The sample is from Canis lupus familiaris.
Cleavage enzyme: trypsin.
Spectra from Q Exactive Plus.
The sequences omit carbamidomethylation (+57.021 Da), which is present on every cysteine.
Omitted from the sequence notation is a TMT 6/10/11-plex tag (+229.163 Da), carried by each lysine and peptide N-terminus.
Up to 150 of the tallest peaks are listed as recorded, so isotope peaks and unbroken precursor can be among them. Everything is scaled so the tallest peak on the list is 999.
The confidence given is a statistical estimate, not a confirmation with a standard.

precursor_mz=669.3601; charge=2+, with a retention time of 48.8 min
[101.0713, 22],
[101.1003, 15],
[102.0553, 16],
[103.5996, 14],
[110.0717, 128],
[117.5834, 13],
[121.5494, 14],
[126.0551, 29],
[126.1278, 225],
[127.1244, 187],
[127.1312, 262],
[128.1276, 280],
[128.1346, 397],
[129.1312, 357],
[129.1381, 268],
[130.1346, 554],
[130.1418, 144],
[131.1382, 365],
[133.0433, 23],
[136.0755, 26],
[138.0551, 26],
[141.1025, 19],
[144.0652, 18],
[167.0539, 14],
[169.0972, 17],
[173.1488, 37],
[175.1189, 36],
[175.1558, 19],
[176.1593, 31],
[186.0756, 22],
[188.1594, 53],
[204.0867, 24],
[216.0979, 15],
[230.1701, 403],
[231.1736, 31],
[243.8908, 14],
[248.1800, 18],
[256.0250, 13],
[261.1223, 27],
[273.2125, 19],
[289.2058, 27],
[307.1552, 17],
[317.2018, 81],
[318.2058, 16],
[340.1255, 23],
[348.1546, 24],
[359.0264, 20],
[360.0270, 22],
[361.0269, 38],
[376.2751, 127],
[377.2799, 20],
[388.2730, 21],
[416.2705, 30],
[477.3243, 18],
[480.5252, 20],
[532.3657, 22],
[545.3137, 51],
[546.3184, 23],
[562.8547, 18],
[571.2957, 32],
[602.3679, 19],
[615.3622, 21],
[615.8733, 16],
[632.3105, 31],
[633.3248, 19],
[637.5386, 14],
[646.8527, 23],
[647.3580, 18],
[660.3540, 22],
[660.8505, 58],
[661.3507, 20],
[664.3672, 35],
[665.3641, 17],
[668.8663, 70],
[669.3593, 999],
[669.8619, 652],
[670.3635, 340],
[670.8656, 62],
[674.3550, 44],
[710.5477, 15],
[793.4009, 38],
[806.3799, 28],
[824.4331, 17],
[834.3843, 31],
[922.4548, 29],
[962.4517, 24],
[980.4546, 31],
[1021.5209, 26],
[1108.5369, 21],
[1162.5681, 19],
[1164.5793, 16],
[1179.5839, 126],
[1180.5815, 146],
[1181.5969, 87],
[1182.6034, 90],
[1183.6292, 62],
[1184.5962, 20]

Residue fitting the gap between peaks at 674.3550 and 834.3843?
Observed difference: 160.0293. Matching residue: cysteine (C) with carbamidomethylation. Residue mass: 160.0306.

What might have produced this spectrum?
SVEECQK
Confidence: 99%

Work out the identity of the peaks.
101.0713 imm(Q), 102.0553 imm(E), 126.1278 reporter ion, 127.1244 reporter ion, 127.1312 reporter ion, 128.1276 reporter ion, 128.1346 reporter ion, 129.1312 reporter ion, 129.1381 reporter ion, 130.1346 reporter ion, 130.1418 reporter ion, 131.1382 reporter ion, 133.0433 imm(C(cam)), 230.1701 whole tag, 231.1736 whole tag M+1, 289.2058 a1, 317.2018 b1, 318.2058 b1 M+1, 376.2751 y1, 377.2799 y1 M+1, 388.2730 a2, 416.2705 b2, 545.3137 b3, 546.3184 b3 M+1, 660.3540 parent-H2O^2, 660.8505 parent-NH3^2, 661.3507 parent-NH3^2 M+1, 664.3672 y3, 669.3593 parent^2, 669.8619 parent^2 M+1, 670.3635 parent^2 M+2, 670.8656 parent^2 M+3, 674.3550 b4, 793.4009 y4, 834.3843 b5, 922.4548 y5, 962.4517 b6, 1021.5209 y6

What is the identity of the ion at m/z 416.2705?
The peak at m/z 416.2705 comes from b2, that is, the first 2 residues (SV), charge 1+.

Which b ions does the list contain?
b1, b2, b3, b4, b5 and b6.

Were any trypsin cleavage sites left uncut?
None.